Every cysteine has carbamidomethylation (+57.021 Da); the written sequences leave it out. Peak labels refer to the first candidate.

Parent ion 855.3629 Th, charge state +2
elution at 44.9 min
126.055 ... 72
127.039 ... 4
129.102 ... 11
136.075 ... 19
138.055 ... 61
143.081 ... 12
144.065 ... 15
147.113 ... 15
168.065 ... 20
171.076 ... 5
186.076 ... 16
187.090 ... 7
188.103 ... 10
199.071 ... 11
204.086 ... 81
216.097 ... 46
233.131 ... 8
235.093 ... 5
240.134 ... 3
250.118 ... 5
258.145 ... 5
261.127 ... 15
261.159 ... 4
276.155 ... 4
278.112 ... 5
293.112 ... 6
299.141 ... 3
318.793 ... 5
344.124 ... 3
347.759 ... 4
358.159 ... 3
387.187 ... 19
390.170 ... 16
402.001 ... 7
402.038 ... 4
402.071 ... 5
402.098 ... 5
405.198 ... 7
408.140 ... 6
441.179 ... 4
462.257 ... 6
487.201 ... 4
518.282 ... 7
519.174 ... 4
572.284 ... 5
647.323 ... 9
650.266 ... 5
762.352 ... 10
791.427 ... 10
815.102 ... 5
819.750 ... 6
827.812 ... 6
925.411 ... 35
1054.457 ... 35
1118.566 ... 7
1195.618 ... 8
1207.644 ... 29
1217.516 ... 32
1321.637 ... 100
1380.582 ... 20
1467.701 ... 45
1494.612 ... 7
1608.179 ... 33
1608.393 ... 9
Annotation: y1-H2O = 129.10; imm(Y) = 136.08; y1 = 147.11; a2 = 188.10; b2-NH3 = 199.07; b2 = 216.10; y2-H2O = 258.15; y2 = 276.16; int(DEI) = 358.16; y3-H2O = 387.19; y3 = 405.20; int(EYD) = 408.14; int(NYY) = 441.18; int(DEIE) = 487.20; y4 = 518.28; y5 = 647.32; y6 = 762.35; y7 = 925.41; y8 = 1054.46; y9 = 1217.52; y10 = 1380.58; y11 = 1494.61
Best hit: NTNYYEYDEIEEK, probability 0.99
PTMs: none
Chemical formula: C75H104N16O30
Bonds covered: 11 of 12
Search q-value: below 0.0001
Protein's organism: Schistosoma mansoni
Neutral mass: 1708.711 Da

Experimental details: Source species: Schistosoma mansoni. Sample conditions: material: esophageal fragment of adult worm; time: adult, 45 days after mouse infection. Digestion of the proteins employed trypsin. What were the spectra measured on? Q Exactive HF.